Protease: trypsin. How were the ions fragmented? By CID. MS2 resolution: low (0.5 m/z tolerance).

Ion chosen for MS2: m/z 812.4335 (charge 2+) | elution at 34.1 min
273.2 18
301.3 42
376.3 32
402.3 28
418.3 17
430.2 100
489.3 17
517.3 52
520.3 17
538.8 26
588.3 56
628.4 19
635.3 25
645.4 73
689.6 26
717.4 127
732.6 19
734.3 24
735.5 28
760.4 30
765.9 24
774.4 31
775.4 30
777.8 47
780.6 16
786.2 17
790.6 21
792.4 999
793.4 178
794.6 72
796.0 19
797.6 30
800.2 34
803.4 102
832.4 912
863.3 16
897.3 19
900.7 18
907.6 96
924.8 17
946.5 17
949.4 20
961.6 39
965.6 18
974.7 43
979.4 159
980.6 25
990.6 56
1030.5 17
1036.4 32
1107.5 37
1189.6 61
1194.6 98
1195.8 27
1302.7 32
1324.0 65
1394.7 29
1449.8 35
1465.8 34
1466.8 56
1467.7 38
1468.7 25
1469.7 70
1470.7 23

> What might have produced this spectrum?
  [+229.1629]-AESAEDFPILFR [very strong, 99%]

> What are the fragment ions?
* 792.4 = y6
* 832.4 = b6
* 793.4 = y6 M+1
* 979.4 = b7
* 717.4 = b5
* 803.4 = parent-H2O++
* 430.2 = b2
* 1194.6 = y10
* 907.6 = y7
* 645.4 = y5
* 1189.6 = b9
* 588.3 = b4
* 517.3 = b3
* 301.3 = b1
* 1107.5 = y9
* 1449.8 = b11
* 1036.4 = y8
* 1302.7 = b10
* 402.3 = a2
* 1195.8 = y10 M+1
* 628.4 = y5-NH3
* 273.2 = a1
* 489.3 = a3
* 418.3 = y3-NH3

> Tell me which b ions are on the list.
b1, b2, b3, b4, b5, b6, b7, b9, b10 and b11.

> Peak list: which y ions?
y5, y6, y7, y8, y9 and y10.